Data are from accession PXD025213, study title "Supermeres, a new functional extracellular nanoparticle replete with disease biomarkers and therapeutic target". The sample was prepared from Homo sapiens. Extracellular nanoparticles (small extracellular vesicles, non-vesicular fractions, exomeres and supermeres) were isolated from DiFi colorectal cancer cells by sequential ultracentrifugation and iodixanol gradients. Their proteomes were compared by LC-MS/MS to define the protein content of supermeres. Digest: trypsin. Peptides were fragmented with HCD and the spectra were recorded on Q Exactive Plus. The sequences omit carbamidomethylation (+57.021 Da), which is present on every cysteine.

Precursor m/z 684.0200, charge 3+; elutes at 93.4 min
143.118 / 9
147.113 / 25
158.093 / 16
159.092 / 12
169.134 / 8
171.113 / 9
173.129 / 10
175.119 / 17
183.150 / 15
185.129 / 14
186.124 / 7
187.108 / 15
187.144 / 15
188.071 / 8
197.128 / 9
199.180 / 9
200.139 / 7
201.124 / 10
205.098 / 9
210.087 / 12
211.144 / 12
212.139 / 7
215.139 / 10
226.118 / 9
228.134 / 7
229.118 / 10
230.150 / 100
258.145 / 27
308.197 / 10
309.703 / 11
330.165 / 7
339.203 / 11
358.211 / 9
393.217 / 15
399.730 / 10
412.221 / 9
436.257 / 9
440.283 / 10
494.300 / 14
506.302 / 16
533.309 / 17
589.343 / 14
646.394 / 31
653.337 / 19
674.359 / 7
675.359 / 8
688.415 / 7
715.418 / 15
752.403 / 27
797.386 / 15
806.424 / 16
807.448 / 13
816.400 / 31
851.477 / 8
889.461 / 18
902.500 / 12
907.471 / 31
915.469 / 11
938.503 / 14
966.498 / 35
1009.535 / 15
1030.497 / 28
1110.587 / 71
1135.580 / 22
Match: LPQPPICTIDVYM[+15.9949]IM[+15.9949]VK (98%)
Chemical formula: C92H152N20O26S3; Calculated monoisotopic mass: 2049.0349 Da; Error: +1.6 ppm; Intensity explained: 41%; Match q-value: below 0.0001
Marked peaks: 147.11: y1; 183.15: a2; 211.14: b2; 308.20: int. PPI; 330.17: int. TID; 339.20: b3; 393.22: y3; 436.26: b4; 506.30: y4; 533.31: b5; 589.34: y5-CH4SO; 646.39: b6; 653.34: y5; 752.40: y6-CH4SO; 806.42: b7; 816.40: y6; 889.46: b8-H2O; 907.47: b8; 915.47: y7; 966.50: y8-CH4SO; 1030.50: y8; 1135.58: b10